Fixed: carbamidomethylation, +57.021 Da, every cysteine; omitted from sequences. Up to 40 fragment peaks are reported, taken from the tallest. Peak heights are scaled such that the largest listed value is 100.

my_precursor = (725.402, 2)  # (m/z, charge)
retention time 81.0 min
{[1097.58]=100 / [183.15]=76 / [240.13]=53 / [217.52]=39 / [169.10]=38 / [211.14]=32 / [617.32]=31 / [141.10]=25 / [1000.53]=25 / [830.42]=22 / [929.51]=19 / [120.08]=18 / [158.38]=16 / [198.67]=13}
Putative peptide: AAPLPAVNVWQQR
Match confidence: almost certain, 98%
Next best: none
Modified residues: none
Calculated monoisotopic mass: 1448.7888 Da
Intensity explained: 83%
Bonds covered: 6 of 12
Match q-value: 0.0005
From protein: Uncharacterized protein (KXV57_008776, A0A8H4HK76)
Protein positions: 160-172
Taxon: Aspergillus fumigatus
Observed mass: 1448.789 Da
Fragment ions: 617.32 = y4, 830.42 = y6, 929.51 = y7, 1000.53 = y8, 1097.58 = y9, 240.13 = b3, 141.10 = internal AP-CO, 169.10 = internal AP, 183.15 = internal PL-CO, 211.14 = internal PL

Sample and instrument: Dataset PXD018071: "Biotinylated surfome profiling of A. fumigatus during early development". The sample comes from Aspergillus fumigatus CEA10. Protease used: trypsin. Note that the instrument was Q Exactive HF.